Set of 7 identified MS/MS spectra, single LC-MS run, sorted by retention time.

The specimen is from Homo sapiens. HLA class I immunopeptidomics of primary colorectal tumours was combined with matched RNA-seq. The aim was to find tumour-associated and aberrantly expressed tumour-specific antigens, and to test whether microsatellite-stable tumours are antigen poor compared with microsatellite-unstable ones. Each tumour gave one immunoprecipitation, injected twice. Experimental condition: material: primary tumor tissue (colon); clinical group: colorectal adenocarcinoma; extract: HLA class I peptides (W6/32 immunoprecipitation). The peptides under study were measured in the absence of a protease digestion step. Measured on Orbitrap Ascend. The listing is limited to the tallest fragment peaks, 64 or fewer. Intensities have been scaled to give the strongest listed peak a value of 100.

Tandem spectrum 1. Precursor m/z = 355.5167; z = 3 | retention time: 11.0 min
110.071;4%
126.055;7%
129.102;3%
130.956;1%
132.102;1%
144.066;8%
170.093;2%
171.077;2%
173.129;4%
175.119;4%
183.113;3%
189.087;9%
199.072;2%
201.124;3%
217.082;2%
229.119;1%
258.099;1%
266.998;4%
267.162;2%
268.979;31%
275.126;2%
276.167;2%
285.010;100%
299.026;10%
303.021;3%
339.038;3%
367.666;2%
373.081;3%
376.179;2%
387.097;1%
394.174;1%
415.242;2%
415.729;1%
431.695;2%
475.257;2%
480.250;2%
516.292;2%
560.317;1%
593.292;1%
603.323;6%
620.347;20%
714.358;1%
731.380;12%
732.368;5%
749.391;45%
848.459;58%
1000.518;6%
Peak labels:
y7: 848.459
y6: 749.391
y5: 620.347
y6-H2O: 731.380
a2: 189.087
y5-NH3: 603.323
y6-NH3: 732.368
y1: 175.119
int TV-CO: 173.129
int TV: 201.124
int TV-H2O: 183.113
y2: 276.167
b2: 217.082
y8++: 475.257
y4++: 267.162
y4-NH3: 516.292
y3-NH3: 415.242
b2-H2O: 199.072
y7-H2O++: 415.729
int VE: 229.119
What it could be:
- DTVESTRTR (prob. 0.99)
Mass error: +2.3 ppm
Explained intensity: 47%
Bond coverage: 7 of 8
From protein: Fibronectin type-III domain-containing protein 3A (FNDC3A, Q9Y2H6)

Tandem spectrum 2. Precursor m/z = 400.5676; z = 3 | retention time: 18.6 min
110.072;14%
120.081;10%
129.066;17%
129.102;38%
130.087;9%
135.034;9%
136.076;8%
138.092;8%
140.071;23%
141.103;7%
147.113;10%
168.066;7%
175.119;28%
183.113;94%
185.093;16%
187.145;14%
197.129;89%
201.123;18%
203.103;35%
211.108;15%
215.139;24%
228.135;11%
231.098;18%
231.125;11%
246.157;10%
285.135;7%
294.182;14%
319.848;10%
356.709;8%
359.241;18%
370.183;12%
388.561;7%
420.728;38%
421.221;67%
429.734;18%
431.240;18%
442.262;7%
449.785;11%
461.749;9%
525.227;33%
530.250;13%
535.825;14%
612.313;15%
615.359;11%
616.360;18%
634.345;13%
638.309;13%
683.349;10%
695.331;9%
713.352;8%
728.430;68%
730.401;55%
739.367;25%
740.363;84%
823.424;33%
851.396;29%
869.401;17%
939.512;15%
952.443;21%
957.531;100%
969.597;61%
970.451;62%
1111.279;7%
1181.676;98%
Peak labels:
y9: 969.597
a2: 203.103
y1: 175.119
y3: 359.241
b2: 231.098
y10++: 535.825
y8++: 449.785
y2: 246.157
What it could be:
- ETAGRTPKLAR (prob. 0.90)
Mass error: +2.3 ppm
Explained intensity: 12%
Bond coverage: 6 of 10
From protein: Lymphocyte-specific protein 1 (LSP1, P33241)

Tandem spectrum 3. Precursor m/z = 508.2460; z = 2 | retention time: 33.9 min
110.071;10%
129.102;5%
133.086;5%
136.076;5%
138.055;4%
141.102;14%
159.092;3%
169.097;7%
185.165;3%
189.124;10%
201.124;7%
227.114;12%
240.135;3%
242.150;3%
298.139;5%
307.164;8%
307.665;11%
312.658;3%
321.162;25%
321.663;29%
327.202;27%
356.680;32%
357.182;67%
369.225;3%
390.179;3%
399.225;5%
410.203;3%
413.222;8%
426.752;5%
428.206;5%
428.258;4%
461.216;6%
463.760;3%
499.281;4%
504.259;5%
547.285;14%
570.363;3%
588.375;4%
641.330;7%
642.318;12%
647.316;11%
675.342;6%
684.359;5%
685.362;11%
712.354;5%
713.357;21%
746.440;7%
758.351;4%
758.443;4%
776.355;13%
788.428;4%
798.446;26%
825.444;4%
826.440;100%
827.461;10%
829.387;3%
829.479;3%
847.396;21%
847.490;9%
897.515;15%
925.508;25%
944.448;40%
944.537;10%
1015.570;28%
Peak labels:
y9: 944.448
y8: 847.396
a2: 141.102
y7: 776.355
y2: 227.114
y6: 647.316
immonium H: 110.071
b2: 169.097
y4: 461.216
immonium Y: 136.076
y7-H2O: 758.351
b3: 240.135
y3: 390.179
y8-H2O: 829.387
What it could be:
- APAESVAYHA (prob. 0.99)
Mass error: +0.4 ppm
Explained intensity: 20%
Bond coverage: 7 of 9
From protein: Activity-dependent neuroprotector homeobox protein (ADNP, Q9H2P0)
Probable second peptide in the scan: APTSAGKTLVA, charge 2, m/z 508.29; its peaks: y2 189.124, y6 588.375, y8 746.440, b9 827.461, y9 847.490, y10 944.537

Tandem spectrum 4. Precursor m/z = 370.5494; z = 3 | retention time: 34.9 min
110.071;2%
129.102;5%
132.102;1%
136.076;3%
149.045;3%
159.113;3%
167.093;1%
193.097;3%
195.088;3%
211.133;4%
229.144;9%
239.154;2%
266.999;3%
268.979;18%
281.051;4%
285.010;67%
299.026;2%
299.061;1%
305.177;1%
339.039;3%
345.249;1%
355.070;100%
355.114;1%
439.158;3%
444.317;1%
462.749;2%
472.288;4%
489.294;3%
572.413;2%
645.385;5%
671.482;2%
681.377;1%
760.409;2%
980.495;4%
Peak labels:
b2: 195.088
b4: 439.158
y6: 671.482
y5: 572.413
immonium H: 110.071
y1: 132.102
y4: 444.317
a2: 167.093
What it could be:
- GHEDVKKALL (prob. 0.90)
Mass error: +2.1 ppm
Explained intensity: 6%
Bond coverage: 5 of 9
From protein: DNA replication licensing factor MCM7 (MCM7, P33993)
Probable second peptide in the scan: KGYDGVKRW, charge 3, m/z 370.20; its peaks: y3 489.294, y5 645.385, y6 760.409, y8 980.495

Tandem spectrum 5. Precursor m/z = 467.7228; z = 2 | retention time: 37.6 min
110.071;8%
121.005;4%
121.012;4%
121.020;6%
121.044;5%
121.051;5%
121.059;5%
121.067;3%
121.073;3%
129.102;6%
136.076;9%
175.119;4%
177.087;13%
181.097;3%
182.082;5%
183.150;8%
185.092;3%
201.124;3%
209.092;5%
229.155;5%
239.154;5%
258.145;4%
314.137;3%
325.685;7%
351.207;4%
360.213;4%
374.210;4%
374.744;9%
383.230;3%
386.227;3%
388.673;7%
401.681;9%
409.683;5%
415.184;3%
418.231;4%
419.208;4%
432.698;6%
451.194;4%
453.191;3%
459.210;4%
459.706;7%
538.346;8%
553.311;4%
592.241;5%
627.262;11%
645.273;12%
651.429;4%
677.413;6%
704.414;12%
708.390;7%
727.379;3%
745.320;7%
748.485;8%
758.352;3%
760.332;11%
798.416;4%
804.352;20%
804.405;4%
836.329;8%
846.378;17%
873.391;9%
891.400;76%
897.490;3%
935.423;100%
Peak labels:
y2: 177.087
b6: 645.273
b6-H2O: 627.262
parent-NH3++: 459.210
b2: 185.092
b4: 415.184
b7: 758.352
b3: 314.137
What it could be:
- SPETTEISA (prob. 0.90)
Mass error: +2.1 ppm
Explained intensity: 9%
Bond coverage: 5 of 8
From protein: Breast carcinoma-amplified sequence 1 (BCAS1, O75363)

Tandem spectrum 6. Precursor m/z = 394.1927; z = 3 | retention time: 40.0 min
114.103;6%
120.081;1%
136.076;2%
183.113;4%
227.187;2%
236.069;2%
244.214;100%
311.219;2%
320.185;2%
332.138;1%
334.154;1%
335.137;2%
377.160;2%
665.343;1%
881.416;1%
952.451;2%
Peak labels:
y8: 952.451
immonium Y: 136.076
y7: 881.416
y5: 665.343
immonium F: 120.081
What it could be:
- EVATDHKAFY (prob. 0.90)
Mass error: +0.2 ppm
Explained intensity: 6%
Bond coverage: 3 of 9
From protein: Rho guanine nucleotide exchange factor 1 (ARHGEF1, Q92888)

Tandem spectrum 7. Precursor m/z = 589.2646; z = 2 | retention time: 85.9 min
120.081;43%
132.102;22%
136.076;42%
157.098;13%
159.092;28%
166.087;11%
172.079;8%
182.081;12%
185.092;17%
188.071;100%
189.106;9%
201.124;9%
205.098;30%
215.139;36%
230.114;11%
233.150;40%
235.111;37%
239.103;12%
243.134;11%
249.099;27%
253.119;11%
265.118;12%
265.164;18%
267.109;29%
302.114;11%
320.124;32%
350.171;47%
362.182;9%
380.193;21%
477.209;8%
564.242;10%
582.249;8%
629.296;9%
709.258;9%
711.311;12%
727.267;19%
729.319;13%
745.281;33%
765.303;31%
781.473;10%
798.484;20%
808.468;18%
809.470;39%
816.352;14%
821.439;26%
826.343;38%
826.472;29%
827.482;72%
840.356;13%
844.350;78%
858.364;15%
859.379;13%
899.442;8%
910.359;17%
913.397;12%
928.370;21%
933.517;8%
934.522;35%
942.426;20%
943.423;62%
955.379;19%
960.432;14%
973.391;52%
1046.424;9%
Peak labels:
b7: 844.350
b8: 943.423
immonium F: 120.081
b7-H2O: 826.343
y2: 235.111
b6: 745.281
b2: 267.109
b2-H2O: 249.099
y1: 132.102
b6-H2O: 727.267
a7: 816.352
b9: 1046.424
What it could be:
- EHFDDTVVCL (prob. 0.99)
Mass error: +2.1 ppm
Explained intensity: 27%
Bond coverage: 5 of 9
From protein: Heterogeneous nuclear ribonucleoprotein U (HNRNPU, Q00839)
Probable second peptide in the scan: EHIDSFEDW, charge 2, m/z 589.24; its peaks: y1 205.098, y2 320.124, b3 380.193, b5 582.249, b6 729.319, b7 858.364, b8 973.391